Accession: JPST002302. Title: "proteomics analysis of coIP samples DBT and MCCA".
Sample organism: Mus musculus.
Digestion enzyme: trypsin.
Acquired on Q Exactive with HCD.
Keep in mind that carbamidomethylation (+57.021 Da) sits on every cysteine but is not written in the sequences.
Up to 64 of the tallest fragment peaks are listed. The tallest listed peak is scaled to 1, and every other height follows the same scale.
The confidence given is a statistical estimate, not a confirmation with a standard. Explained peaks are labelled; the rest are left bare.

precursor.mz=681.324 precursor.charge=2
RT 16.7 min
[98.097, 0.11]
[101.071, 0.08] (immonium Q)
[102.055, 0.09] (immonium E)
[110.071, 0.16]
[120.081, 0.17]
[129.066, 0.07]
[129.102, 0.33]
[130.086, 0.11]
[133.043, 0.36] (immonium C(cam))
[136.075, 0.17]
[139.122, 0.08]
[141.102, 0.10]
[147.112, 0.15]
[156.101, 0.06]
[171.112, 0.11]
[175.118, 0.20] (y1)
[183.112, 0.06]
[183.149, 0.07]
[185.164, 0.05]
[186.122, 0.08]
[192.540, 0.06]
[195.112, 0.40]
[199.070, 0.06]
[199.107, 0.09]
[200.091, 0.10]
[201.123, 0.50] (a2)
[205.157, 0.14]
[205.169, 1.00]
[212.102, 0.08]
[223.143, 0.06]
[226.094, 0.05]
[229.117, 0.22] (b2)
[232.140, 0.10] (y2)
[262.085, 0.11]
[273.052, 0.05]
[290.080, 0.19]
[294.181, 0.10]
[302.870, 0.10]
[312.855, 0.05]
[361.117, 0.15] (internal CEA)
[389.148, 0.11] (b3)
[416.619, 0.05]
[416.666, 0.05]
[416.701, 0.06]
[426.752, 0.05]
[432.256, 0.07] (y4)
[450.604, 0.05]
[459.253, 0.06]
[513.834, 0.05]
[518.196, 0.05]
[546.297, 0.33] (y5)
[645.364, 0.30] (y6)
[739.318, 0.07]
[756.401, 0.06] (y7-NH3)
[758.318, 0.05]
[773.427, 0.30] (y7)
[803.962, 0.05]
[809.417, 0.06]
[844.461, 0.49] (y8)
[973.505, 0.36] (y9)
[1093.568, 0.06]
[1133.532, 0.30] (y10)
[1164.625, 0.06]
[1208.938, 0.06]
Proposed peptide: DICEAQVNSLGR [firm, 99%]
Mods: only the fixed ones | Molecular formula: C54H92N18O21S | Intensity explained: 43% | Bond coverage: 9 of 11 | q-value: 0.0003 | Species: Bos taurus | Neutral mass: 1360.633 Da